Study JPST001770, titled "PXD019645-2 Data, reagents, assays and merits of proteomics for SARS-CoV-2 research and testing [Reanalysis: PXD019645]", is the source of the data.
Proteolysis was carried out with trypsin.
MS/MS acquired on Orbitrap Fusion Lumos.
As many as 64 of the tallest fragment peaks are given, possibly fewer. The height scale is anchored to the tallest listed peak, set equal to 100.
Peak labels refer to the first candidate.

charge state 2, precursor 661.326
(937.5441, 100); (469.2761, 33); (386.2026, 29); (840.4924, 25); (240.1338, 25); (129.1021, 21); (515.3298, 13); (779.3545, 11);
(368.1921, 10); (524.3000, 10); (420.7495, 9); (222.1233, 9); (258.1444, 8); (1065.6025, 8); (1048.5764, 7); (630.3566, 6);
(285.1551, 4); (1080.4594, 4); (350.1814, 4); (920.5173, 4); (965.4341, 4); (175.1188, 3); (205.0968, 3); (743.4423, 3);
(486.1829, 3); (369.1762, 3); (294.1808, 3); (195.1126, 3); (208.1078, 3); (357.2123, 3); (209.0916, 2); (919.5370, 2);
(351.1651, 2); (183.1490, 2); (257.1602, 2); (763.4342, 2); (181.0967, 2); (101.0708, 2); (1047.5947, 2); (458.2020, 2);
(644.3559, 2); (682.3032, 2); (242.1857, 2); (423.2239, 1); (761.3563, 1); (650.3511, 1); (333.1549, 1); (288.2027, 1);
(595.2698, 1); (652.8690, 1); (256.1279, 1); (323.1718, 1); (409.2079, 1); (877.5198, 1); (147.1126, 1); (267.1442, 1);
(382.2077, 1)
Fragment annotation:
  147.1126 y1 +K
  294.1808 y2 +F
  409.2079 y3 +D
  595.2698 y5 +GE
  682.3032 y6 +S
  779.3545 y7 +P
  965.4341 y8 +W
  1080.4594 y9 +D
  242.1857 b2 +LK
  357.2123 b3 +D
  129.1021 y1-H2O
Leading candidate: LKDWPSGEDFK
Confidence: strong, 90%
Chemical formula: C61H88N14O19
Theoretical neutral mass: 1320.6350 Da
Share of listed intensity explained: 12%
Cleavages seen: 8 of 10
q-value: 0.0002
Order not shown by the fragments: L1-K2, G7-E8